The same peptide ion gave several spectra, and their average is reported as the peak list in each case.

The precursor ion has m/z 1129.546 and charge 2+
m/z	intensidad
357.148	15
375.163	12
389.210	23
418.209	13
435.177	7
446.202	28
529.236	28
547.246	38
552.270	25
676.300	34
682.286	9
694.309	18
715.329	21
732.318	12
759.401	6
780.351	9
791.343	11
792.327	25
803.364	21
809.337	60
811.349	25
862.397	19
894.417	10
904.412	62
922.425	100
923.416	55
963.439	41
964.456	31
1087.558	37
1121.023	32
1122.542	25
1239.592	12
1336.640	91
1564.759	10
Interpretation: C(cam)TLATFDLPYITFYYNQK
Estimated probability: 99%
Calculated mass: 2257.0765 Da; Bonds covered: 12 of 17; Order taken from the database: C1-L3, Y10-I11, N16-K18
Interpreted peaks:
mz,ion
922.425,b8
1336.640,y10
904.412,b8-H2O
809.337,b7
923.416,b8 isotope
963.439,y7
547.246,b5
676.300,b6-H2O
1121.023,precursor-NH3++
964.456,y7 isotope
446.202,b4
529.236,b5-H2O
552.270,y4
389.210,y3
715.329,y5
862.397,y6
694.309,b6
357.148,b3-H2O
418.209,a4
375.163,b3
1239.592,y9
1564.759,y12
894.417,a8
435.177,internal ATFD

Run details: Species sampled: Zea mays. Fragmented by CID.